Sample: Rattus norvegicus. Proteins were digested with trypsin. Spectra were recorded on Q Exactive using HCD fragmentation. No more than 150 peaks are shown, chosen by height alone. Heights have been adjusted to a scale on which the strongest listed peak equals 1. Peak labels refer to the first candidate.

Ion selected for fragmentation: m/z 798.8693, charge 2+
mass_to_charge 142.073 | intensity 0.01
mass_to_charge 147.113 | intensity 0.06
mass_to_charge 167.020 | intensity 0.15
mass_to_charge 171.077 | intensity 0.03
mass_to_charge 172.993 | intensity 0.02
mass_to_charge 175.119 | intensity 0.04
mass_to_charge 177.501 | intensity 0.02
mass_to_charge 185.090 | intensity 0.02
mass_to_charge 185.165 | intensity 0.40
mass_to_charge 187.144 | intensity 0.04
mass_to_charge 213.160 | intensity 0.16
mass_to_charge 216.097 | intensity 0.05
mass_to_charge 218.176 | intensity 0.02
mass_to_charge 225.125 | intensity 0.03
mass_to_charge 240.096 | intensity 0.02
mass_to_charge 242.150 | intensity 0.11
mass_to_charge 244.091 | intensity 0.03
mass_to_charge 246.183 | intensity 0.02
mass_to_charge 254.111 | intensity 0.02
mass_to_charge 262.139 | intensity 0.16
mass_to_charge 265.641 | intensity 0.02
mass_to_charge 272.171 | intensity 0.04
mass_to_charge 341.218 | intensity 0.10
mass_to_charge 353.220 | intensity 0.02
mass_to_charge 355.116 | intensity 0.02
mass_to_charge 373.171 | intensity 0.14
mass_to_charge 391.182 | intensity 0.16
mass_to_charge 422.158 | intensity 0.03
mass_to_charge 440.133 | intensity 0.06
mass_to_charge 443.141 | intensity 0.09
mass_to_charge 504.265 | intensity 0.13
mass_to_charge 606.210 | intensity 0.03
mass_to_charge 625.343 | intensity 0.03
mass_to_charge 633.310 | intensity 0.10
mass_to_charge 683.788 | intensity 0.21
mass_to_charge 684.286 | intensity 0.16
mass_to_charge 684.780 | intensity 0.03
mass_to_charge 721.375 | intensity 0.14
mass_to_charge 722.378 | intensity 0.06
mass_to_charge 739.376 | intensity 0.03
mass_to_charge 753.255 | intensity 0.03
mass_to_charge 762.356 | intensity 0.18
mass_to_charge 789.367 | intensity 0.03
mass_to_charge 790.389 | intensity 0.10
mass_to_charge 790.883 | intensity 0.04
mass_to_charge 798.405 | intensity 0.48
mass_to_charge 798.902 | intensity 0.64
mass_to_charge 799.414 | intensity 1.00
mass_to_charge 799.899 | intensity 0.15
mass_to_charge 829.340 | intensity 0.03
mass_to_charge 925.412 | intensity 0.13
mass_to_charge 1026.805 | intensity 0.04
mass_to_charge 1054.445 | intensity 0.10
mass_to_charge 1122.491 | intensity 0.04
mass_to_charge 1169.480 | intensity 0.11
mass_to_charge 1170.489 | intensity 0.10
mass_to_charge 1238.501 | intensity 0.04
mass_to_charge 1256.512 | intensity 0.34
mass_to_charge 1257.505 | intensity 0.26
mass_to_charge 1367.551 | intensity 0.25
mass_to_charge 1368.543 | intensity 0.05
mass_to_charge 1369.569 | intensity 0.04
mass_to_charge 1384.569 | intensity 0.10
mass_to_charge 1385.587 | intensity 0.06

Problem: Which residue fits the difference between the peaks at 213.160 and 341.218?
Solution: The spacing comes out at 128.058. That corresponds to glutamine (Q), residue mass 128.059.

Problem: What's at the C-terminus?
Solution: That is lysine (K).

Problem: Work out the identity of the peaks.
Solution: y1 = 147.113, y2 = 262.139, y3 = 391.182, y4 = 504.265, y5 = 633.310, y6 = 762.356, y7 = 925.412, y8 = 1054.445, y9 = 1169.480, y10 = 1256.512, y11 = 1384.569, b2 = 213.160, b3 = 341.218, y3-H2O = 373.171, y10-H2O = 1238.501, y11-NH3 = 1367.551, y11-H2O(2+) = 683.788, a2 = 185.165, internal-QS = 216.097, internal-LQ = 242.150, internal-EYE = 422.158, y11-H2O(2+) 13C = 684.286, y9 13C = 1170.489, y10 13C = 1257.505, y11-NH3 13C = 1368.543

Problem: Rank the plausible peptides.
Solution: {"VLQSDEYEEIEDK": "very high"}